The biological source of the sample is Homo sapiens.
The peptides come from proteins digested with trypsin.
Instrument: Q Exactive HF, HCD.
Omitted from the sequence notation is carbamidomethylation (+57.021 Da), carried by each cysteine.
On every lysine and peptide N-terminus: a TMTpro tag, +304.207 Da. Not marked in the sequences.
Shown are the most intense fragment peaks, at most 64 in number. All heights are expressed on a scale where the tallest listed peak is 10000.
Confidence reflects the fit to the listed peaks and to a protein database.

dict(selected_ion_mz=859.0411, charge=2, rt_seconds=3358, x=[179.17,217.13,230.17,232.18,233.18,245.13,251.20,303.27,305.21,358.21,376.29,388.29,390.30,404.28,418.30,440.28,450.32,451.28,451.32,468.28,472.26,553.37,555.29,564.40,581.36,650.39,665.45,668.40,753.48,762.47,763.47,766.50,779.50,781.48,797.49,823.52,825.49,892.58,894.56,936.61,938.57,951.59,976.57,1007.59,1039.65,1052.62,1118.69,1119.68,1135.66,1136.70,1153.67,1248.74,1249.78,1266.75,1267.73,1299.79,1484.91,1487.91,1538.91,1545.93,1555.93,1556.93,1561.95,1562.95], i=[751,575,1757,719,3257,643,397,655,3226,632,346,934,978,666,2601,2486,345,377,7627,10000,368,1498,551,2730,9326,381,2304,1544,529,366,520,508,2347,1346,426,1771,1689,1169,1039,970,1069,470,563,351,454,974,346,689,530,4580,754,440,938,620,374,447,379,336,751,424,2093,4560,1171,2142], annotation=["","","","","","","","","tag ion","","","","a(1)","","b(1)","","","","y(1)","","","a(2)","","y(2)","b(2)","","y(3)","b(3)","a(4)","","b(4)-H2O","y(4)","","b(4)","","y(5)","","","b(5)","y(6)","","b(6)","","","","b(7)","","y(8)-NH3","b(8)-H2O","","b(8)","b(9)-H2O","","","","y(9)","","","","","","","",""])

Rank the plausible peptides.
LYSILGTTLK, probability 99%